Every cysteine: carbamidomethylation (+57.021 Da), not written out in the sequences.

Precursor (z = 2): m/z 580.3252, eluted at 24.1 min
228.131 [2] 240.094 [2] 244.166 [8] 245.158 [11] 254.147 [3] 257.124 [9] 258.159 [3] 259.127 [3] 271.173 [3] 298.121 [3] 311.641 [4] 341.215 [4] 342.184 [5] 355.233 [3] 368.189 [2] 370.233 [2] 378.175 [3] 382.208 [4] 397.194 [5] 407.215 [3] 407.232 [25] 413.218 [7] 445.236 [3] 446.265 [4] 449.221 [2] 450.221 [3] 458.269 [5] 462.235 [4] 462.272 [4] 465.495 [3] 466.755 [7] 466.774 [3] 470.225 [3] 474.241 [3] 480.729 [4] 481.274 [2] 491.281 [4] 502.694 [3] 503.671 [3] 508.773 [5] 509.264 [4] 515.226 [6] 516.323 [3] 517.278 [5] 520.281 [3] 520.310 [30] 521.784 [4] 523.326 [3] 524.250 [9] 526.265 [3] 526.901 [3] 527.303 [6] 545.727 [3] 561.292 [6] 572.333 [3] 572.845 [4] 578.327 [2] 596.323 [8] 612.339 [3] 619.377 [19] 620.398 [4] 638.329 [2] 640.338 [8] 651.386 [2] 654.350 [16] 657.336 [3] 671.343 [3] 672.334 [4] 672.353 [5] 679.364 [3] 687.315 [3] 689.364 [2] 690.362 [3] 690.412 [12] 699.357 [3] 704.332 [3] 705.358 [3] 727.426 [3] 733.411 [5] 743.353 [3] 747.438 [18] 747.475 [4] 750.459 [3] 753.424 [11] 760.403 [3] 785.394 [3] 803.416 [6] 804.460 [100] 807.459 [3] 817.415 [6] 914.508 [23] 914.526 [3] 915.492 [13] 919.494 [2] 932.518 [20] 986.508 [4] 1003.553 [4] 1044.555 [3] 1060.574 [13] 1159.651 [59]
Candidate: VGAQGGAVLYPK
How sure: confident, 99%
Formula: C53H86N14O15 | Precursor error: -3.3 ppm | Bonds covered: 10 of 11 | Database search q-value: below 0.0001 | Taxon: Caulobacter vibrioides | Precursor neutral mass: 1158.636 Da
Peak identities:
804.460,y8
520.310,y4
407.232,y3
932.518,y9
619.377,y5
747.438,y7
1060.574,y11
915.492,y9-17
690.412,y6
753.424,b9
257.124,int. GAQ
524.250,b7-17
244.166,y2
640.338,b8
413.218,b5
466.755,y9(2+)
1003.553,y10
341.215,int. GAVL
228.131,b3

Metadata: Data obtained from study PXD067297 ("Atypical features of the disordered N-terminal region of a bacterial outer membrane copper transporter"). The biological material was derived from Caulobacter vibrioides NA1000. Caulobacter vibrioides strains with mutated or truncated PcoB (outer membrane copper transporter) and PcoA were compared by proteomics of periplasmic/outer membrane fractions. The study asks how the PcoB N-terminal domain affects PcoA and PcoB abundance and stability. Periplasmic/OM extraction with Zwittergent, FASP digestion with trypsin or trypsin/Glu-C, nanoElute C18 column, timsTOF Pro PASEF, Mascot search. Experimental condition: strain: NA1000; medium: PYE. The proteins underwent trypsin digestion. The mass spectrometer used for acquisition was timsTOF Pro.